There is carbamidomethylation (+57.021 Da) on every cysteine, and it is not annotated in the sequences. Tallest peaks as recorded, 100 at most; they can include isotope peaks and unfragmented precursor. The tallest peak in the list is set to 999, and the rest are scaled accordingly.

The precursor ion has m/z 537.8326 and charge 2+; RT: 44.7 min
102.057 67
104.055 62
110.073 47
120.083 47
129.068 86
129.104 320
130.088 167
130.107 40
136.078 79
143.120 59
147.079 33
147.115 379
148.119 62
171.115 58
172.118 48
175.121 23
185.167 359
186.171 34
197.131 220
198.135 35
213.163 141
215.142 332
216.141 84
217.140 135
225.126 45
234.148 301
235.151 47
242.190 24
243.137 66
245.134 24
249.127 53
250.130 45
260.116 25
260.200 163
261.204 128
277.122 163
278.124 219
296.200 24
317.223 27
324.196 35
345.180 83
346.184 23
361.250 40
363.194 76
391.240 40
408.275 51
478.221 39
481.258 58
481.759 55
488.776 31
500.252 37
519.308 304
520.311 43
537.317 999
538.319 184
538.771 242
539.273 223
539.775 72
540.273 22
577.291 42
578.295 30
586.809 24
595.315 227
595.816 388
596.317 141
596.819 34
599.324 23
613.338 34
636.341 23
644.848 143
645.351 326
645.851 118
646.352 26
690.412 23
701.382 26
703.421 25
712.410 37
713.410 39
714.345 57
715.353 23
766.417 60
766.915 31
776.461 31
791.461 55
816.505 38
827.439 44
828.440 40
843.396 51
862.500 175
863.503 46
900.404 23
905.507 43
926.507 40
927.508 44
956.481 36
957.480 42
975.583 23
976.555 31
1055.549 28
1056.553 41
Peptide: VLATDTITLK
Confidence in the match: 99%
Lower-ranked matches: none close
PTMs: none; Monoisotopic mass: 1073.6332 Da; Precursor error: +16.2 ppm; Cleavages seen: 7 of 9; Neutral mass: 1073.651 Da
Explained peaks: 147.12: y1, 185.17: a2, 129.10: y1-H2O, 862.50: y8, 130.09: y1-NH3, 260.20: y2, 213.16: b2, 148.12: y1 iso1, 791.46: y7, 863.50: y8 iso1, 361.25: y3, 130.11: y1-H2O iso1, 186.17: a2 iso1, 242.19: y2-H2O, 975.58: y9, 690.41: y6

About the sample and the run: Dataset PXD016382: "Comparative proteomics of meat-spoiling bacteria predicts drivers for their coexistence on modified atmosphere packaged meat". The sample: material: bacterial cells; medium: meat simulation medium; time: exponential growth phase. Proteolysis was carried out with trypsin. Instrument and fragmentation method: Q Exactive HF-X, HCD.